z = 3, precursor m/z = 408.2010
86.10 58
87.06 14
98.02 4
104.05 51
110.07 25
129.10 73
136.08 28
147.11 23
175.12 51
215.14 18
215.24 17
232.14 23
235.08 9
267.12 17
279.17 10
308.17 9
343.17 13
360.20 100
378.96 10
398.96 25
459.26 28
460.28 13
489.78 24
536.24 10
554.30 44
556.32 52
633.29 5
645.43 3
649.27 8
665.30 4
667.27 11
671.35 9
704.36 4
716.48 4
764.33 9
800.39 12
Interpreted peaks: y1 at 175.12 | y2 at 232.14 | y3 at 360.20 | y4 at 459.26 | y5 at 556.32 | y6 at 671.35 | y7 at 800.39 | b5 at 667.27 | b6 at 764.33 | y3-NH3 at 343.17 | b5-H2O at 649.27 | a2 at 267.12 | int(YKED) at 536.24 | imm. M at 104.05 | imm. Y at 136.08
Possible peptides:
  MYKEDPVQGR, probability 0.99
Mods: none; Elemental formula: C52H83N15O17S; Error: -0.0 ppm; Matched intensity: 52%; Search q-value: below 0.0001; Precursor neutral mass: 1221.581 Da

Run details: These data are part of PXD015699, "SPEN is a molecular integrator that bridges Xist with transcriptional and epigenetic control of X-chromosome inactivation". organism=Mus musculus. The peptides come from proteins digested with trypsin. The spectra come from Q Exactive HF-X, and fragmentation was by HCD.